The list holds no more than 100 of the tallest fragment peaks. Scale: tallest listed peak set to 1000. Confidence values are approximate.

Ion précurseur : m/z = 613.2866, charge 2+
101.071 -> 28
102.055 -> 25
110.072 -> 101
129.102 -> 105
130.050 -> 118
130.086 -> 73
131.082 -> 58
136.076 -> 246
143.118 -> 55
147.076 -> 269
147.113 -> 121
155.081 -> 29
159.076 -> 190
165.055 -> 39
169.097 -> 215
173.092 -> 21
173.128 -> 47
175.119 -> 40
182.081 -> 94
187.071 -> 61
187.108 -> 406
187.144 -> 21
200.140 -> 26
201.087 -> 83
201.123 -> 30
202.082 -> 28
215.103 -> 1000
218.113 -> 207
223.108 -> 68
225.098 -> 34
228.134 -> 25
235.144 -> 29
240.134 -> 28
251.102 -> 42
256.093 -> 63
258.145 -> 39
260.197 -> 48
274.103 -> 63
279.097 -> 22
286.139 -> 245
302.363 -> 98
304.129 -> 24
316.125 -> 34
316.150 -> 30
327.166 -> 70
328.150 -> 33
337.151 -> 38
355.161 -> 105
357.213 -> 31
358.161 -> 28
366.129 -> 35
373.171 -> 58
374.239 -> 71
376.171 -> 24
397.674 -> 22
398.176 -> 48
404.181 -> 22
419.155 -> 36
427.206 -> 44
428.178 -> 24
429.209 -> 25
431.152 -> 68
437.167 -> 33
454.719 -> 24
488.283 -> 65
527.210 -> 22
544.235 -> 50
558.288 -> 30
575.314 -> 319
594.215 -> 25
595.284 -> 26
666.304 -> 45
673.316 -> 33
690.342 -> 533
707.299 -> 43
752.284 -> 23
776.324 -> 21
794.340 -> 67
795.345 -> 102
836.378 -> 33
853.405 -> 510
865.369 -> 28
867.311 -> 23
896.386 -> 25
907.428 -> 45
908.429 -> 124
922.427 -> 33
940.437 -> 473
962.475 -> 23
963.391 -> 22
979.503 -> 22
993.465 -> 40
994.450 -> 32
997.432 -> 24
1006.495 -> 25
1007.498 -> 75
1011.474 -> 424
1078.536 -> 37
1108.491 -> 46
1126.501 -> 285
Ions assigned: 147.113 [y1 +K], 260.197 [y2 +I], 374.239 [y3 +N], 488.283 [y4 +N], 575.314 [y5 +S], 690.342 [y6 +D], 853.405 [y7 +Y], 427.206 [y7 2+], 940.437 [y8 +S], 1011.474 [y9 +A], 1126.501 [y10 +D], 215.103 [b2 +VD], 286.139 [b3 +A], 373.171 [b4 +S], 129.102 [y1-H2O], 130.086 [y1-NH3], 357.213 [y3-NH3], 558.288 [y5-NH3], 673.316 [y6-NH3], 836.378 [y7-NH3], 922.427 [y8-H2O], 993.465 [y9-H2O], 994.450 [y9-NH3], 1108.491 [y10-H2O], 355.161 [b4-H2O], 187.108 [a2], 258.145 [a3], 131.082 [int(AS-CO)], 159.076 [int(AS)], 187.071 [int(DA)], 200.140 [int(NI-CO)], 202.082 [int(SN)], 223.108 [int(SY-CO)], 228.134 [int(NI)], 251.102 [int(SY)], 256.093 [int(DAS-H2O)], 274.103 [int(DAS)], 279.097 [int(YD)], 316.125 [int(SNN)], 366.129 [int(SYD)], 429.209 [int(SNNI)], 431.152 [int(DSNN)], 437.167 [int(DASY)], 136.076 [imm(Y)]
ID: VDASYDSNNIK
Confidence: 99%
Modifications: none
Elemental formula: C51H80N14O21
Matched intensity: 68%
Bond coverage: 10 of 10
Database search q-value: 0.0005
Protein: DNA gyrase subunit B (gyrB, A0A378K0N5)
Protein positions: 3-13
Taxon: Legionella pneumophila
Cleavage: one end was not made by the enzyme

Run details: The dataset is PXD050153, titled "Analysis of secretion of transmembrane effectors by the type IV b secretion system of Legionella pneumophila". This one is from Legionella pneumophila. The sample was digested using trypsin. Acquisition: HCD on Q Exactive.